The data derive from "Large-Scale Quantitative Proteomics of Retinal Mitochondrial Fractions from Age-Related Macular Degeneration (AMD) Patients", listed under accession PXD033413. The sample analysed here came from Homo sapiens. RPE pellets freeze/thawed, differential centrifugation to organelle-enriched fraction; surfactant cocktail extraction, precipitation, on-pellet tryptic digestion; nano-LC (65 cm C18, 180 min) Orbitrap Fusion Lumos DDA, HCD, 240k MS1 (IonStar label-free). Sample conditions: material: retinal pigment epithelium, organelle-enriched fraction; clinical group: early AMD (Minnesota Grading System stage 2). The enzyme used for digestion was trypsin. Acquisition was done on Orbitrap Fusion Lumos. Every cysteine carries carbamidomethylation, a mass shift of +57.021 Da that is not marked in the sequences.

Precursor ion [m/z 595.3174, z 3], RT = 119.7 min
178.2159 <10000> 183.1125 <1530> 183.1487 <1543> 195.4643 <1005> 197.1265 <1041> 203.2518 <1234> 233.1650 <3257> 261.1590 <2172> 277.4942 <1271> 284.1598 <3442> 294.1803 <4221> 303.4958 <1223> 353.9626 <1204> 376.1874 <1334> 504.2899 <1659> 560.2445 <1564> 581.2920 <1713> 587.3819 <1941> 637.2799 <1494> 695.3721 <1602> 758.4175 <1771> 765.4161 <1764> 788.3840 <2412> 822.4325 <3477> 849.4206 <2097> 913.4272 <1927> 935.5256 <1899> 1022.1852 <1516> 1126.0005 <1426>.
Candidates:
#1 IPHECLVIGALESAFK [90%]
Molecular formula: C81H130N20O23S
Monoisotopic mass: 1782.9338 Da
Matched intensity: 31%
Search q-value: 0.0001
Protein match: Protein phosphatase 1H (PPM1H, Q9ULR3)
Protein's organism: Homo sapiens
Order not shown by the fragments: I1-C5, L6-V7, A10-L11, E12-S13, F15-K16
Assignments: 294.1803 [y2]; 183.1125 [y3^2]; 581.2920 [y5]; 765.4161 [y7]; 822.4325 [y8]; 935.5256 [y9]; 637.2799 [b5]; 849.4206 [b7]; 183.1487 [a2]